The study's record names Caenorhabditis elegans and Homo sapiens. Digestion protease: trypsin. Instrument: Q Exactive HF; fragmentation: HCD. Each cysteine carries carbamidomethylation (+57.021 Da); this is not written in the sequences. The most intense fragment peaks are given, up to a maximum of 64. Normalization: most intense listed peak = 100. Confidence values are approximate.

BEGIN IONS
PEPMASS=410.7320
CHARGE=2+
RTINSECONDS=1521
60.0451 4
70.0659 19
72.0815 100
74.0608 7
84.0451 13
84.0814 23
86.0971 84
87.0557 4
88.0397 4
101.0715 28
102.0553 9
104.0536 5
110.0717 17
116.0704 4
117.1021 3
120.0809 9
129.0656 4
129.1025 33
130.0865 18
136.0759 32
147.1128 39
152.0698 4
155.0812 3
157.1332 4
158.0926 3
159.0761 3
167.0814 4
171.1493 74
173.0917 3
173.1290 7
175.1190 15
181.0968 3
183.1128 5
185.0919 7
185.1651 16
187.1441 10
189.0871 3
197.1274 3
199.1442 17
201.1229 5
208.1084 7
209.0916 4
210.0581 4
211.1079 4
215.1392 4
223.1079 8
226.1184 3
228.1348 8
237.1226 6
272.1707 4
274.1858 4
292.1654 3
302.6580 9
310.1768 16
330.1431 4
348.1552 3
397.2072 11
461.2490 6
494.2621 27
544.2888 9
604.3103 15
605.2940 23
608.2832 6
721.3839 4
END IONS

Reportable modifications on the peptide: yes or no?
No, nothing to report.

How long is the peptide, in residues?
Length: 7 residues.

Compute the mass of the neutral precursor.
Multiplying (m/z − 1.00728) by 2 gives a neutral mass of 819.449 Da.

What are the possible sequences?
VVQPSYK (0.99)

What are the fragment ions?
147.1128 -> y1, 310.1768 -> y2, 397.2072 -> y3, 494.2621 -> y4, 721.3839 -> y6, 199.1442 -> b2, 129.1025 -> y1-H2O, 130.0865 -> y1-NH3, 292.1654 -> y2-H2O, 604.3103 -> y5-H2O, 605.2940 -> y5-NH3, 302.6580 -> y5-H2O++, 171.1493 -> a2, 167.0814 -> PS-H2O internal, 185.0919 -> PS internal, 226.1184 -> QP internal, 228.1348 -> VQ internal, 330.1431 -> PSY-H2O internal, 348.1552 -> PSY internal, 60.0451 -> immonium S, 70.0659 -> immonium P, 72.0815 -> immonium V, 84.0451 -> immonium Q-NH3, 84.0814 -> immonium K-NH3, 101.0715 -> immonium Q, 136.0759 -> immonium Y

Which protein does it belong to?
NADH dehydrogenase [ubiquinone] flavoprotein 3, mitochondrial (nduv-3, Q95XG6, Caenorhabditis elegans), residues 67 to 73.